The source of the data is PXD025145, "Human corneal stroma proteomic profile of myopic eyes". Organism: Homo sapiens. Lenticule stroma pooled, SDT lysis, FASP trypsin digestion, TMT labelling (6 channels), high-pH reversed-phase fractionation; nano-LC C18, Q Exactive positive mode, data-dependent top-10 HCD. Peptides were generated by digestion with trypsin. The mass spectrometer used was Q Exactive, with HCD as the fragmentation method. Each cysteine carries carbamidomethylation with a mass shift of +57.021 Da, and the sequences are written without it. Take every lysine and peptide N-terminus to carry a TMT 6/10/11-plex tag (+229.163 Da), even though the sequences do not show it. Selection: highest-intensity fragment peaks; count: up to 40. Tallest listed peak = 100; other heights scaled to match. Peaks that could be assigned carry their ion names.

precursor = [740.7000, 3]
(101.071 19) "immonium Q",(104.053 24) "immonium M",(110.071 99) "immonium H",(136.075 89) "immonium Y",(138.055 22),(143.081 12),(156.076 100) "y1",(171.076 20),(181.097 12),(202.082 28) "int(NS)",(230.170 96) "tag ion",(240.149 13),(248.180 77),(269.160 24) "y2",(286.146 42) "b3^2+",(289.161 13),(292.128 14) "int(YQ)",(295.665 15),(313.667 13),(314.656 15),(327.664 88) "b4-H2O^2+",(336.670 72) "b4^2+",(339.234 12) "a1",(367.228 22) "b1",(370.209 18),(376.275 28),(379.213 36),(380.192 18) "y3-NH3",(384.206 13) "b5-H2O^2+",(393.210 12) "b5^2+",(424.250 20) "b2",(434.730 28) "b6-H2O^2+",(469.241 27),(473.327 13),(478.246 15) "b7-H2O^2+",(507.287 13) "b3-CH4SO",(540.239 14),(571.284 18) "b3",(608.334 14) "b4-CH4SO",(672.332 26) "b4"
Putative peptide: HGM[Oxidation]TLTSMYQNSNIQIH
P(correct): 0.45
Could also be: anything else, 0.55
Precursor neutral mass: 2219.078 Da